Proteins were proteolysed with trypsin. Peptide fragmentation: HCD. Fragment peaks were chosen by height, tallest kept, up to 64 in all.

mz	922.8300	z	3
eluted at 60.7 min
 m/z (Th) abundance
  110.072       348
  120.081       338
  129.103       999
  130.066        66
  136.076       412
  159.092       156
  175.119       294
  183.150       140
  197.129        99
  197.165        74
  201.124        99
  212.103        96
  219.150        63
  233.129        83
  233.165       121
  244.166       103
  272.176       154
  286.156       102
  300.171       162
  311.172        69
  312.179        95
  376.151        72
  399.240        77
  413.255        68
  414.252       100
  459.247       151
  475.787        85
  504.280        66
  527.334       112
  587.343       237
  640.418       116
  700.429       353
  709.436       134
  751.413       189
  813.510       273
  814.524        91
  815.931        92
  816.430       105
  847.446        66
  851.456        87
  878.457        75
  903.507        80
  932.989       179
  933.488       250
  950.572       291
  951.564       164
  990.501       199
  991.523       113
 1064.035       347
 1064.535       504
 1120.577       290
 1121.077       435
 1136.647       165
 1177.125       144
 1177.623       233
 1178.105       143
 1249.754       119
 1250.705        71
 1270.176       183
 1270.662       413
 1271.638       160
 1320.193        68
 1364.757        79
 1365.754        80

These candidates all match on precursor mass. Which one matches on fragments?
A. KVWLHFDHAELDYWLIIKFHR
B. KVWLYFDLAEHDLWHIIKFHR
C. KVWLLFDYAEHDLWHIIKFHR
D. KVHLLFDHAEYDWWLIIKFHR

C, peptide KVWLLFDYAEHDLWHIIKFHR. Matches (b and y ions) = 11 for A, 19 for B, 22 for C and 7 for D.

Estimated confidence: 0.99
Assignments:
1064.535	y16^2+ 13C
1121.077	y17^2+ 13C
136.076	imm Y
700.429	y5
110.072	imm H
1064.035	y16^2+
120.081	imm F
175.119	y1
950.572	y7
1120.577	y17^2+
813.510	y6
933.488	y14^2+ 13C
587.343	y4
1177.623	y18^2+ 13C
990.501	y15^2+
751.413	y11^2+
1270.176	y19^2+
932.989	y14^2+
1136.647	y8
300.171	int(WL)
159.092	imm W
272.176	int(WL-28)
459.247	y3
1177.125	y18^2+
640.418	b5
527.334	b4
816.430	b13^2+ 13C
286.156	int(VW)
414.252	b3
312.179	y2
815.931	b13^2+
851.456	y13^2+
475.787	y7^2+
1365.754	y10 13C
1364.757	y10
399.240	int(VWL)
413.255	int(WLL)